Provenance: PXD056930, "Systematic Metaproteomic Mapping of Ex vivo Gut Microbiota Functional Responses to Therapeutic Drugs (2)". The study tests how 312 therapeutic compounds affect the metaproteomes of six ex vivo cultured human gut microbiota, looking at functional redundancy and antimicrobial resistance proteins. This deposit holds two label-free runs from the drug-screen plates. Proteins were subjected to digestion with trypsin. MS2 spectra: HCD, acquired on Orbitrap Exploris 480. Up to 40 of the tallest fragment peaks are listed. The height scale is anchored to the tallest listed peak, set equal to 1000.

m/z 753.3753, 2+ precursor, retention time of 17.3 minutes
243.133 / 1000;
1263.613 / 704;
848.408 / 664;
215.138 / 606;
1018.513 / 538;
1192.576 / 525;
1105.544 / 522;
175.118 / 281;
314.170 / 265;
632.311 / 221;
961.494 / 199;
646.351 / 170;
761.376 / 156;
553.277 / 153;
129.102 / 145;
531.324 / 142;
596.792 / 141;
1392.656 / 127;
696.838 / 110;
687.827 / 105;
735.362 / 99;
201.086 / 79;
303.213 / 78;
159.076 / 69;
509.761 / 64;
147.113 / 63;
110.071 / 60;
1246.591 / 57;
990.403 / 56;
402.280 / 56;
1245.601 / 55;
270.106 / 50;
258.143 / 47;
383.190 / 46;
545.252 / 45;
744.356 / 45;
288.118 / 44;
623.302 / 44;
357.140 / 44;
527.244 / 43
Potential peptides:
#1 IEASSGLSDDEVKR [99%]
PTMs: none
Chemical formula: C61H104N18O26
Calculated mass: 1504.7369 Da
Precursor error: -0.6 ppm
Cleavages seen: 13 of 13
Order taken from the database: none
Fragment ions: {"159.08": "int. AS", "175.12": "y1", "201.09": "int. EA", "215.14": "a2", "243.13": "b2", "258.14": "int. SGL", "270.11": "int. EAS-H2O", "288.12": "int. EAS", "303.21": "y2", "314.17": "b3", "383.19": "b4-H2O", "402.28": "y3", "509.76": "y9++", "527.24": "b6-H2O", "531.32": "y4", "545.25": "b6", "553.28": "y10++", "596.79": "y11++", "623.30": "y12-H2O++", "632.31": "y12++", "646.35": "y5", "687.83": "y13-H2O++", "696.84": "y13++", "761.38": "y6", "848.41": "y7", "961.49": "y8", "1018.51": "y9", "1105.54": "y10", "1192.58": "y11", "1245.60": "y12-H2O", "1246.59": "y12-NH3", "1263.61": "y12", "1392.66": "y13"}